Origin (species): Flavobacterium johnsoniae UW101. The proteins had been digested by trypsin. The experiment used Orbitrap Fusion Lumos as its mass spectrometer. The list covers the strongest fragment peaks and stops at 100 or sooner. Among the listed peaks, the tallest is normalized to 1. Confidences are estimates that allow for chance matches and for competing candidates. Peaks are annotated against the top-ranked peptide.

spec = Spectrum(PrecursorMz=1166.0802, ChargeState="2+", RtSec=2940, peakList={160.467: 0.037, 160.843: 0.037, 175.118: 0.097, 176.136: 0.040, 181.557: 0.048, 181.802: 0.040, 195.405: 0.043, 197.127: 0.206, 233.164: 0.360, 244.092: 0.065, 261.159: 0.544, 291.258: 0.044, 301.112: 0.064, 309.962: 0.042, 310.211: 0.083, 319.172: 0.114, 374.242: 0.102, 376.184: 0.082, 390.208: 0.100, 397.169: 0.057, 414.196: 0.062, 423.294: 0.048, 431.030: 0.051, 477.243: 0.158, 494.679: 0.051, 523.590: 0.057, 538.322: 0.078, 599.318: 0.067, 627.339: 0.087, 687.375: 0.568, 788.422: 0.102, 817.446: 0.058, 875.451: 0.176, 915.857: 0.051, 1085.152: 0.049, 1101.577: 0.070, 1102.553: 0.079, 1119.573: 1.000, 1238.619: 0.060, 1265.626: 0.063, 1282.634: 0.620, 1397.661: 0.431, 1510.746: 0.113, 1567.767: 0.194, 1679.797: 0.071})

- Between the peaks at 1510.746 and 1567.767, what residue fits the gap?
  The gap equals 57.021 and corresponds to glycine (G), which has a residue mass of 57.021.

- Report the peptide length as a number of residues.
  Residues: 21.

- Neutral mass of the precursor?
  The expression (m/z − 1.00728) × 2 evaluates to 2330.146 Da.

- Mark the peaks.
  {"1119.573": "y11", "1282.634": "y12", "687.375": "y7", "261.159": "b2", "1397.661": "y13", "233.164": "a2", "1567.767": "y15", "875.451": "y9", "477.243": "y5", "319.172": "y3", "1510.746": "y14", "374.242": "b3", "788.422": "y8", "390.208": "y4", "175.118": "y1", "376.184": "internal LFD", "1102.553": "y11-NH3", "244.092": "internal DQ", "301.112": "internal DQG", "414.196": "internal DQGI"}

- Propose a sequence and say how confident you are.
  LFLFDQGIDYPFSTPLSASGR (high, 99%)